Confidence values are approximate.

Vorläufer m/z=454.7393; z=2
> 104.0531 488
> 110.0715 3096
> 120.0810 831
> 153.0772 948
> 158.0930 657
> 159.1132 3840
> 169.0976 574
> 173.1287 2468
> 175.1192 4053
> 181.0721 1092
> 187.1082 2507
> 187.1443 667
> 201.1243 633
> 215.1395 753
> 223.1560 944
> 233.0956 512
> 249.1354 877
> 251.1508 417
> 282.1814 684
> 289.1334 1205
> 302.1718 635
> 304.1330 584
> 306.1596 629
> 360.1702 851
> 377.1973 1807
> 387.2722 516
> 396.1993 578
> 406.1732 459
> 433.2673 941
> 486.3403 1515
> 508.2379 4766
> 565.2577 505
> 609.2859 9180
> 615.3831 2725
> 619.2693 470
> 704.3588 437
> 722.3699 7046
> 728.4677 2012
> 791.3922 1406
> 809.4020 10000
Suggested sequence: VSLTMAMR - 0.99
Elemental formula: C37H69N11O11S2; Calculated monoisotopic mass: 907.4619 Da; Mass error: +2.3 ppm; Backbone bonds with an ion: 7 of 7; Residues whose order the peaks leave open: none
Interpreted peaks:
mz,ion
104.0531,imm M
158.0930,y1-NH3
159.1132,a2
169.0976,b2-H2O
173.1287,internal SL-CO
175.1192,y1
187.1082,b2
187.1443,internal LT-CO
201.1243,internal SL
215.1395,internal LT
233.0956,internal TM
282.1814,b3-H2O
289.1334,y2-NH3
302.1718,internal SLT
304.1330,internal TMA
306.1596,y2
360.1702,y3-NH3
377.1973,y3
396.1993,y7-H2O 2+
508.2379,y4
609.2859,y5
704.3588,y6-H2O
722.3699,y6
791.3922,y7-H2O
809.4020,y7

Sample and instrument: Protein digestion was performed with trypsin. Fragmentation: HCD.